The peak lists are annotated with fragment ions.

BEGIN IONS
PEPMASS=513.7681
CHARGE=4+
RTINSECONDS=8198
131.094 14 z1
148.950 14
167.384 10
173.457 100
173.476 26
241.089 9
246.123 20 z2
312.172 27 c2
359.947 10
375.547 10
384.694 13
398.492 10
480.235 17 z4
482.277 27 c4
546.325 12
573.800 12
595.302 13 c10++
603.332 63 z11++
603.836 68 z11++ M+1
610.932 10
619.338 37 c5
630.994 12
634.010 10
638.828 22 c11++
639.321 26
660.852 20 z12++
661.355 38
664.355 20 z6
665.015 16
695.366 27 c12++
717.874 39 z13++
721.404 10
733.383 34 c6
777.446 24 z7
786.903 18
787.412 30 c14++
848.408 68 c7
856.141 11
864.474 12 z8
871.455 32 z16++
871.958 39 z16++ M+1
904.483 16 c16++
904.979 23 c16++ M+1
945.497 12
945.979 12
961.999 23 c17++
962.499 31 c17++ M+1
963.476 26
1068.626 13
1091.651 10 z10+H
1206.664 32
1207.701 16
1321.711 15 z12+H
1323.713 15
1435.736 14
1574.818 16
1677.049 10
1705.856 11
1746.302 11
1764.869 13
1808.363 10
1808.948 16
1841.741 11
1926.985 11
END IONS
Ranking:
1. FFLGHNDDIISLALHPDK (0.99)
Monoisotopic mass: 2051.0476 Da; Precursor error: -2.1 ppm; Share of listed intensity explained: 55%; Backbone bonds with an ion: 11 of 17; Residues whose order the peaks leave open: L3-G4, D8-I10, A13-L14, H15-P16

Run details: Species: Mus musculus. Sample details: run type: fraction series; strain: C57BL/6; material: hippocampus; extract: synaptosome fraction; treatment: DSSO cross-linking; fraction: SCX fraction 17. Protease used: trypsin. Instrument: LTQ Orbitrap Elite; fragmentation: ETD.